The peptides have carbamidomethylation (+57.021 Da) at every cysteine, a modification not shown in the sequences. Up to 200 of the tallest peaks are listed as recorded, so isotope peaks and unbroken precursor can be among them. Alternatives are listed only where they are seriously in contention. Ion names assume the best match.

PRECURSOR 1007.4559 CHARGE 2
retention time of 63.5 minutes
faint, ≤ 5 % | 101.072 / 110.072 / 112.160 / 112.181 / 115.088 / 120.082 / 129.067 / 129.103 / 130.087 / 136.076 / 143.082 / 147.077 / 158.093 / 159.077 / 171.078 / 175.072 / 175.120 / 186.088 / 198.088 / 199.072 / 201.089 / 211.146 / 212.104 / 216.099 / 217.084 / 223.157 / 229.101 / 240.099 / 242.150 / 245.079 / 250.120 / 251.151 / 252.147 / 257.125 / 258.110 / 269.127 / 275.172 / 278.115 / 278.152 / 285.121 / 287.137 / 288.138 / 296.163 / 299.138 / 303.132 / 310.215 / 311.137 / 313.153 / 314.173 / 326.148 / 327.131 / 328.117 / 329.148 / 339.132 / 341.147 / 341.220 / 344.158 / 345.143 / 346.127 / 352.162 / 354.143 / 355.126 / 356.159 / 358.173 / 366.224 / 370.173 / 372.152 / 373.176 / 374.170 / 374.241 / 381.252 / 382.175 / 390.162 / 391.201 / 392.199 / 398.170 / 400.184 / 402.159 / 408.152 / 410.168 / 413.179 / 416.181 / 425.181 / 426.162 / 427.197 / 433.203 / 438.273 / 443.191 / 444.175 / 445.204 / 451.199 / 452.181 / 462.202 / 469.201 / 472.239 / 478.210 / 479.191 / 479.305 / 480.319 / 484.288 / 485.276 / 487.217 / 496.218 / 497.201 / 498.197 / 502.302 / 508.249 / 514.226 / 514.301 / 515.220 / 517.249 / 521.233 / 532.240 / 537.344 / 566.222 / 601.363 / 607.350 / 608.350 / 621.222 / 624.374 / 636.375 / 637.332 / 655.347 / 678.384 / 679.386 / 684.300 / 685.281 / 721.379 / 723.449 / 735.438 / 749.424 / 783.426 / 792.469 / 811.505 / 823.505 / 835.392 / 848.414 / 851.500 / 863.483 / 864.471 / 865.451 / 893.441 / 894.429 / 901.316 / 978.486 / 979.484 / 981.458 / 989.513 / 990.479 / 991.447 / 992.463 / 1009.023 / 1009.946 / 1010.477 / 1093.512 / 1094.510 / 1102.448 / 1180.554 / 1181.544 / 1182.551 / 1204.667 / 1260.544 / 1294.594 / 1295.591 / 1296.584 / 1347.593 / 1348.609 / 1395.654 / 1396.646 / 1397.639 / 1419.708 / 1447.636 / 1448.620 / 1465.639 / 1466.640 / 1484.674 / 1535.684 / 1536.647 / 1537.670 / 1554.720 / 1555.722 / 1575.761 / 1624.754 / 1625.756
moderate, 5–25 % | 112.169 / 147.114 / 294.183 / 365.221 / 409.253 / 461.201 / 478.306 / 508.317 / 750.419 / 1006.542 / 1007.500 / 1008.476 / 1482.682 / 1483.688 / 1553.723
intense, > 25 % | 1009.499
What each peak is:
m/z 147.114: y1
m/z 294.183: y2
m/z 365.221: y3
m/z 478.306: y4
m/z 607.350: y5
m/z 678.384: y6
m/z 749.424: y7
m/z 978.486: y9
m/z 1093.512: y10
m/z 1180.554: y11
m/z 1294.594: y12
m/z 1395.654: y13
m/z 1482.682: y14
m/z 1553.723: y15
m/z 1624.754: y16
m/z 175.072: b2
m/z 390.162: b4
m/z 461.201: b5
m/z 532.240: b6
m/z 129.103: y1-H2O
m/z 130.087: y1-NH3
m/z 1465.639: y14-NH3
m/z 258.110: b3-H2O
m/z 372.152: b4-H2O
m/z 443.191: b5-H2O
m/z 444.175: b5-NH3
m/z 514.226: b6-H2O
m/z 515.220: b6-NH3
m/z 147.077: a2
m/z 257.125: internal NAA
m/z 269.127: internal TNA-H2O
m/z 285.121: internal STN-H2O
m/z 287.137: internal TNA
m/z 296.163: internal AEI-H2O
m/z 303.132: internal STN
m/z 314.173: internal AEI
m/z 344.158: internal NAAS
m/z 358.173: internal TNAA
m/z 374.170: internal STNA
m/z 120.082: F immonium
m/z 288.138: internal TNA isotope
m/z 366.224: y3 isotope
m/z 462.202: b5 isotope
m/z 479.305: y4 isotope
m/z 608.350: y5 isotope
m/z 679.386: y6 isotope
m/z 979.484: y9 isotope
m/z 1094.510: y10 isotope
m/z 1295.591: y12 isotope
m/z 1296.584: y12 2nd isotope
m/z 1396.646: y13 isotope
m/z 1397.639: y13 2nd isotope
m/z 1466.640: y14-NH3 isotope
m/z 1483.688: y14 isotope
m/z 1554.720: y15 isotope
m/z 1555.722: y15 2nd isotope
m/z 1625.756: y16 isotope
Peptide: SSTNAASTNSDDNAAEIAFK - 99%
Chemical formula: C81H128N24O36
Monoisotopic mass: 2012.8923 Da
Share of listed intensity explained: 31%
Backbone bonds with an ion: 16 of 19
Organism: Candida albicans
Observed mass: 2012.897 Da
Stretches of unproven order: T3-N4, D12-N13

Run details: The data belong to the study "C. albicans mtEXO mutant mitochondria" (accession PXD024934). The specimen is from Candida albicans. Digested with trypsin. Fragment spectra were generated by HCD and measured on LTQ Orbitrap Elite.